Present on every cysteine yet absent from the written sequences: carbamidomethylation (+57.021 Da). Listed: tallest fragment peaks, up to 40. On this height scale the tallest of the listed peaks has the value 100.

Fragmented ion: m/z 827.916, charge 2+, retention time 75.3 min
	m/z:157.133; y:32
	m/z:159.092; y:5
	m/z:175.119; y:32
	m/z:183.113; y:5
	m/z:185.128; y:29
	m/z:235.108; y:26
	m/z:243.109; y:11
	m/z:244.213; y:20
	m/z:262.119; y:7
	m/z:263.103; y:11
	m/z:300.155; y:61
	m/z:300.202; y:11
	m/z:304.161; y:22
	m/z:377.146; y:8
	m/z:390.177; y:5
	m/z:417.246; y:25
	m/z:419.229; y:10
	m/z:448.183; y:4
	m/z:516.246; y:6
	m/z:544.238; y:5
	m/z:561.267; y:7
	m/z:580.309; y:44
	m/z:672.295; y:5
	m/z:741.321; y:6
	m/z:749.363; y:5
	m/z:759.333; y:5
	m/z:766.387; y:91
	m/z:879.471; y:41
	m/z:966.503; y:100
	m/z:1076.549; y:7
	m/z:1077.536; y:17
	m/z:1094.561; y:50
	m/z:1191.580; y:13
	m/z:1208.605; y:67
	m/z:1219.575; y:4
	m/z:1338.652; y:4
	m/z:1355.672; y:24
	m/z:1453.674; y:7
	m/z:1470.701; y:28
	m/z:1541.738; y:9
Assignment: LADFNQSIWYIER
How sure: near certain
Mods: none
Molecular formula: C77H111N19O22
Calculated monoisotopic mass: 1653.8151 Da
Matched intensity: 93%
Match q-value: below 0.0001
From protein: Arp2/3 complex 34 kDa subunit (EHI_091250, C4M782)
Protein positions: 36-48
Taxon: Entamoeba histolytica
Order not shown by the fragments: none
Fragment matches: 175.119 y1+ +R, 304.161 y2+ +E, 417.246 y3+ +I, 580.309 y4+ +Y, 766.387 y5+ +W, 879.471 y6+ +I, 966.503 y7+ +S, 1094.561 y8+ +Q, 1208.605 y9+ +N, 1355.672 y10+ +F, 1470.701 y11+ +D, 1541.738 y12+ +A, 185.128 b2+ +LA, 300.155 b3+ +D, 561.267 b5+ +FN, 749.363 y5-NH3+, 1076.549 y8-H2O+, 1077.536 y8-NH3+, 1191.580 y9-NH3+, 1338.652 y10-NH3+, 1453.674 y11-NH3+, 544.238 b5-NH3+, 672.295 b6-NH3+, 759.333 b7-NH3+, 157.133 a2+, 235.108 internal DF-CO, 243.109 internal NQ, 262.119 internal FN, 263.103 internal DF, 377.146 internal DFN, 390.177 internal FNQ, 448.183 internal ADFN, 159.092 imm. W

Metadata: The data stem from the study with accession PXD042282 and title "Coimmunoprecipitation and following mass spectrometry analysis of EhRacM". The origin of the sample is Entamoeba histolytica HM-1:IMSS. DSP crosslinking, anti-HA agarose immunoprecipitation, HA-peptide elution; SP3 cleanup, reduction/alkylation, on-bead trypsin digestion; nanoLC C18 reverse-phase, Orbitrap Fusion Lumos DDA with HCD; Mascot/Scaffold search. Conditions of this sample: strain: HM-1:IMSS; material: trophozoites; genotype: empty vector (pEhEx-HA mock); treatment: DSP crosslinking; medium: BIS medium; extract: anti-HA co-immunoprecipitation eluate. The digest was prepared with trypsin. What were the spectra measured on? Orbitrap Fusion Lumos.